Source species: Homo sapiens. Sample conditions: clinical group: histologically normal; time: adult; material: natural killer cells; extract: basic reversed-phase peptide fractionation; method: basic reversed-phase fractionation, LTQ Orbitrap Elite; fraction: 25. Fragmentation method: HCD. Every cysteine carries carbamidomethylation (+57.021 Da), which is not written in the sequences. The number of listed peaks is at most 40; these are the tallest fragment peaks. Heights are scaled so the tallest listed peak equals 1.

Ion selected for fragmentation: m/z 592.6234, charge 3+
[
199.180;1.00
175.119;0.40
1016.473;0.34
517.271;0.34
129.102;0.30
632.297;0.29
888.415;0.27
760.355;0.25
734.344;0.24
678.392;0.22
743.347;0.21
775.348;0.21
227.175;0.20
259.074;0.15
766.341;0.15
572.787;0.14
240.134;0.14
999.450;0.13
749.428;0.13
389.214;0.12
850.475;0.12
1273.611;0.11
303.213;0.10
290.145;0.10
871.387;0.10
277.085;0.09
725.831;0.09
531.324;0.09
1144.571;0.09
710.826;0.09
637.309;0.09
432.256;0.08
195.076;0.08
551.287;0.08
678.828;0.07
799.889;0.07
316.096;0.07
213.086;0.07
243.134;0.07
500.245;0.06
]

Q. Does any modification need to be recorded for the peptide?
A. Yes; oxidation on M4.

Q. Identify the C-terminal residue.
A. R = arginine.

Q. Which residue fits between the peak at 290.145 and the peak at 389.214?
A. Taking the difference yields 99.069, in agreement with valine (V), residue mass 99.068.

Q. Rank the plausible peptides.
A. LIEM(ox)EKQQQDQVDR [very strong, 99%]

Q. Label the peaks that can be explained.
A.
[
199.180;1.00 [a2]
175.119;0.40 [y1]
1016.473;0.34 [y8]
517.271;0.34 [y4]
129.102;0.30 [?]
632.297;0.29 [b5]
888.415;0.27 [y7]
760.355;0.25 [y6]
734.344;0.24 [?]
678.392;0.22 [?]
743.347;0.21 [y12-CH4SO++]
775.348;0.21 [y12++]
227.175;0.20 [b2]
259.074;0.15 [internal-EM(ox)-H2O]
766.341;0.15 [y12-H2O++]
572.787;0.14 [b9++]
240.134;0.14 [?]
999.450;0.13 [y8-NH3]
749.428;0.13 [?]
389.214;0.12 [y3]
850.475;0.12 [?]
1273.611;0.11 [y10]
303.213;0.10 [?]
290.145;0.10 [y2]
871.387;0.10 [y7-NH3]
277.085;0.09 [internal-EM(ox)]
725.831;0.09 [?]
531.324;0.09 [?]
1144.571;0.09 [b9]
710.826;0.09 [y11++]
637.309;0.09 [y10++]
432.256;0.08 [?]
195.076;0.08 [?]
551.287;0.08 [?]
678.828;0.07 [y11-CH4SO++]
799.889;0.07 [?]
316.096;0.07 [?]
213.086;0.07 [?]
243.134;0.07 [internal-IE]
500.245;0.06 [y4-NH3]
]

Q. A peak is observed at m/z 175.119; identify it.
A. That's y1 at m/z 175.119, in other words the last residue (R), charge 1+.

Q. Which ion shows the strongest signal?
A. The peak at m/z 199.180 belongs to a2, i.e. the first 2 residues (LI), charge 1+, minus CO.

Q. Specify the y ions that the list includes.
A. y1, y2, y3, y4, y6, y7, y8, y10, y11 and y12.